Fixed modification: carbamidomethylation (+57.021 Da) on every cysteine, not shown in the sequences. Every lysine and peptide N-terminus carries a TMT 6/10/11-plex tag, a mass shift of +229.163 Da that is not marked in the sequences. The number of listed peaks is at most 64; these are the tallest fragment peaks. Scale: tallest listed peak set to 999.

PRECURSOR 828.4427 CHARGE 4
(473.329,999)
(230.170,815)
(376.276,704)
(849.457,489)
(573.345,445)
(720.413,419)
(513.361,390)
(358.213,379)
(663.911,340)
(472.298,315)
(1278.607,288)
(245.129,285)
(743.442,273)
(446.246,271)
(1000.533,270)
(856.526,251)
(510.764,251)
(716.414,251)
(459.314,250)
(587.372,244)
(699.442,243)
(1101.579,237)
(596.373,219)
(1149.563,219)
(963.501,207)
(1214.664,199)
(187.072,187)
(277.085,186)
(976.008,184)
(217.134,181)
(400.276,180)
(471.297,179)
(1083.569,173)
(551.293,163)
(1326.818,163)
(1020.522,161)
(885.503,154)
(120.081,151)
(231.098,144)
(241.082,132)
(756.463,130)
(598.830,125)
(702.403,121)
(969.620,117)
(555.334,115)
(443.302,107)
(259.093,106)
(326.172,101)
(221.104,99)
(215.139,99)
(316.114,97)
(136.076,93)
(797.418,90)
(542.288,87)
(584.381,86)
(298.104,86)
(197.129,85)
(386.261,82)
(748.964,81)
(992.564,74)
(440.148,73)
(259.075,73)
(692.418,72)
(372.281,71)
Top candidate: EITFENGEELTEEGLPFLILFHM[+15.9949]K
Posterior probability: 0.90
Mods: oxidation on M23
Chemical formula: C147[13C]8H238N30[15N]2O45S
Mass error: +5.1 ppm
Share of listed intensity explained: 47%
Cleavages seen: 9 of 23
Observed mass: 3309.742 Da
Fragment assignments: imm F (120.081), tag ion (230.170), int(GEE-H2O) (298.104), int(GEE) (316.114), int(LPF) (358.213), y1 (376.276), y2-CH4SO (459.314), int(LPFL) (471.297), b2 (472.298), b3-H2O (555.334), b3 (573.345), int(PFLIL) (584.381), y3-CH4SO (596.373), a4 (692.418), b4-H2O (702.403), b4 (720.413), y4-CH4SO (743.442), b5 (849.457), y5-CH4SO (856.526), b6 (963.501), b7 (1020.522), b8 (1149.563), b9 (1278.607), y9-CH4SO (1326.818)
Likely interfering peptide: GIIWGEDTLM[+15.9949]EYLENPK [z=3] - b2 (400.276), y2 (473.329), b3 (513.361), y3 (587.372), b4 (699.442), y4 (716.414), b5 (756.463), b6 (885.503), y6 (992.564), b7 (1000.533), b8 (1101.579), b9 (1214.664)

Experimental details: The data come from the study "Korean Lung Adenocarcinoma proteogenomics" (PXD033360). Sample origin: Homo sapiens. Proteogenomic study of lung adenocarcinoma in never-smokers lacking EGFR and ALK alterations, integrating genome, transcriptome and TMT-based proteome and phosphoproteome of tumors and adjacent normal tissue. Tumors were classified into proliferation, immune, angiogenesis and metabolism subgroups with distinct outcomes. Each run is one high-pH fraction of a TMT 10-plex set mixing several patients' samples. The sample: material: lung tissue; clinical group: never-smoker lung adenocarcinoma without EGFR or ALK alteration; extract: tryptic peptides, high-pH reversed-phase fraction, global proteome; fraction: 2. The peptides result from digestion with trypsin. The mass spectrometer used was Q Exactive, with HCD as the fragmentation method.